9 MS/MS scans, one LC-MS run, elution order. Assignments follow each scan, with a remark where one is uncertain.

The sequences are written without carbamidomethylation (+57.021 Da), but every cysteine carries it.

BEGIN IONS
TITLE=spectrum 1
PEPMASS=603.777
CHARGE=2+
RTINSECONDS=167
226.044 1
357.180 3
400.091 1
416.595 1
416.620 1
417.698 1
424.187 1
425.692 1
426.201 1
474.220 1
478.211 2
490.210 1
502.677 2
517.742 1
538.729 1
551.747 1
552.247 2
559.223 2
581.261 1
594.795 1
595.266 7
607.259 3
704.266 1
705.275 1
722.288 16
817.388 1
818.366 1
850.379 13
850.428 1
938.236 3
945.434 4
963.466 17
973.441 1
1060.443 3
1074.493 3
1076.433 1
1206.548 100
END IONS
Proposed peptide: NEIKDESEDK - confident
Chemical formula: C48H79N13O23 | Explained intensity: 84% | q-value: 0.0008 | Observed mass: 1205.539 Da | Order not shown by the fragments: N1-E2, S7-E8
Assignments: b3 = 357.180 | y7^2 = 425.692 | y4 = 478.211 | prec-17^2 = 595.266 | y5 = 607.259 | y6-18 = 704.266 | y6 = 722.288 | y7 = 850.379 | b8 = 945.434 | y8 = 963.466 | b9 = 1060.443 | y9-18 = 1074.493 | prec = 1206.548

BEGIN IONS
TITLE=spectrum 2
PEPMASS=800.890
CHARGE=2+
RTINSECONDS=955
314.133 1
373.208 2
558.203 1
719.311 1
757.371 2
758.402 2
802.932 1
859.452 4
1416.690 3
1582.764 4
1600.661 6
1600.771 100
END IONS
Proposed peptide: SPEDEALTADAKPEK - probable
Chemical formula: C67H109N17O28 | Explained intensity: 90% | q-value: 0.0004 | Source protein: Antithrombin-III (serpinc1, A0A060WIC1) | Observed mass: 1599.765 Da | Order not shown by the fragments: D4-E5, A6-L7, A9-K12, P13-K15
Assignments: b3 = 314.133 | y3 = 373.208 | b5 = 558.203 | y14^2 = 757.371 | y7 = 758.402 | y8 = 859.452 | y13 = 1416.690 | prec = 1600.771

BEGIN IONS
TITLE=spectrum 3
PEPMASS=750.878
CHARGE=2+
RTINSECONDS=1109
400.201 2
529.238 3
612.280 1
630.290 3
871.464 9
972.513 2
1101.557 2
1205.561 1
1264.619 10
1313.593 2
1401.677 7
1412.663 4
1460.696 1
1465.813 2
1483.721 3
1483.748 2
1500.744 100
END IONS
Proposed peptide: VHYETPALSAEQR - probable
Chemical formula: C65H101N19O22 | Explained intensity: 90% | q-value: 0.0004 | Observed mass: 1499.741 Da | Order not shown by the fragments: P6-R13
Assignments: b3 = 400.201 | b4 = 529.238 | b5-18 = 612.280 | b5 = 630.290 | y8 = 871.464 | y9 = 972.513 | y10 = 1101.557 | y11 = 1264.619 | y12 = 1401.677 | prec = 1500.744

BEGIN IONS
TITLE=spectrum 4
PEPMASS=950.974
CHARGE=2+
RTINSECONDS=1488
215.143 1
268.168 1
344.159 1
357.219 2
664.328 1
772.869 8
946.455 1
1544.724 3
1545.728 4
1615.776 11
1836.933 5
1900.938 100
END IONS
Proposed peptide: TLAAPYAEEYKEQM[Oxidation]IK - probable
Chemical formula: C85H133N19O28S | Explained intensity: 95% | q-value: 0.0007 | Observed mass: 1899.933 Da | Order not shown by the fragments: T1-A3, P5-E9, Y10-K11, E12-K16
Assignments: b3-18 = 268.168 | b4 = 357.219 | y5 = 664.328 | y12^2 = 772.869 | b9 = 946.455 | y12 = 1544.724 | y12 M+1 = 1545.728 | y13 = 1615.776 | prec = 1900.938

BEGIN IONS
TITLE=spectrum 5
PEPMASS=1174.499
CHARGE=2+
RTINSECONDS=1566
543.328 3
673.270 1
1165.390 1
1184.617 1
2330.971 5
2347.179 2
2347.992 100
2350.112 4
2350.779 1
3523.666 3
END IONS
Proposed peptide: CNQAAQTCDDPSGSPSEPWLK - possible
Observed mass: 2346.983 Da
Assignments: y4 = 543.328 | b6 = 673.270 | y11 = 1184.617 | prec = 2347.992

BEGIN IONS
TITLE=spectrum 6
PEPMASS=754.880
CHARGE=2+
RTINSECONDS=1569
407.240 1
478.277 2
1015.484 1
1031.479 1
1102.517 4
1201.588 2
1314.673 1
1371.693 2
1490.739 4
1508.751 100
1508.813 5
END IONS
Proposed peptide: HGLVSSATYDGFVR - probable
Chemical formula: C67H101N19O21 | Explained intensity: 93% | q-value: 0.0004 | Observed mass: 1507.745 Da | Order not shown by the fragments: S6-D10, G11-R14
Assignments: b4 = 407.240 | y4 = 478.277 | y9 = 1015.484 | b10 = 1031.479 | y10 = 1102.517 | y11 = 1201.588 | y12 = 1314.673 | y13 = 1371.693 | prec = 1508.751

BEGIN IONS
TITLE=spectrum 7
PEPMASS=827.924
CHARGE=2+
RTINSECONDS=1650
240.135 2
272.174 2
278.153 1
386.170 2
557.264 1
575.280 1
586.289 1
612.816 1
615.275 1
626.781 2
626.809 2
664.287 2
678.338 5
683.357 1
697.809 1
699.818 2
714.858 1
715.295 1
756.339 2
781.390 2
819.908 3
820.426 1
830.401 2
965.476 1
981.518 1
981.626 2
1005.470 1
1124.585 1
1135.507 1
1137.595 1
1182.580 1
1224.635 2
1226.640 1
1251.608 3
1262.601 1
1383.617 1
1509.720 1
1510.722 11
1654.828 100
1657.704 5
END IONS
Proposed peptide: WIMTAAHNLVQQDK - probable
Chemical formula: C73H115N21O21S | Explained intensity: 7% | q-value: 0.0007 | Observed mass: 1653.833 Da | Order not shown by the fragments: W1-I2, T4-A6, H7-V10, Q11-K14
Assignments: a2 = 272.174 | y11^2 = 612.816 | y12^2 = 678.338 | y8 = 981.518 | b10 = 1137.595 | y11 = 1224.635

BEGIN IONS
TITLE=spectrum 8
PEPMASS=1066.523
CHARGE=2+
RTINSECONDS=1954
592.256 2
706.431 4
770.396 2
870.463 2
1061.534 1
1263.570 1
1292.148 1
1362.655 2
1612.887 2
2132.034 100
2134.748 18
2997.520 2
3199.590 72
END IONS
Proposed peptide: TFDDIIDESQVVGVCGLHK - possible
Observed mass: 2131.031 Da
Assignments: b5 = 592.256 | y7 = 770.396 | b11 = 1263.570 | b12 = 1362.655 | prec = 2132.034

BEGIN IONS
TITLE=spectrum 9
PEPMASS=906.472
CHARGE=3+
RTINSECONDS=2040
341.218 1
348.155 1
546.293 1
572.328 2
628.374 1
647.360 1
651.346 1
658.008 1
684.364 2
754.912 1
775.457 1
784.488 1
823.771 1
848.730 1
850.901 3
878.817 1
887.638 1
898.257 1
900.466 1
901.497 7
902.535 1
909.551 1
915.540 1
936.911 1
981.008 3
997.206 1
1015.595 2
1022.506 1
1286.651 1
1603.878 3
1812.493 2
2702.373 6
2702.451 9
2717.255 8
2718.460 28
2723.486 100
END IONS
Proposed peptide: KFEGVLQLVQDCGDNLQSLQAQVK - possible
Observed mass: 2716.394 Da
Assignments: prec-18^3 = 900.466 | y8 = 901.497 | b8 = 915.540 | y18^2 = 1022.506 | y23-17^2 = 1286.651

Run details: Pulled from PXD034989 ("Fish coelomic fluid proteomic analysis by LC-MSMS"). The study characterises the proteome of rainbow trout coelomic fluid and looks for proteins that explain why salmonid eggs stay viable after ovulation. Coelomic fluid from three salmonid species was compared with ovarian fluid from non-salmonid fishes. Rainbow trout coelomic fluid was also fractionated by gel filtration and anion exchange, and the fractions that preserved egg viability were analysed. Sample conditions: organism: Oncorhynchus mykiss. Peptides were produced with trypsin as the protease. Instrument used: timsTOF Pro.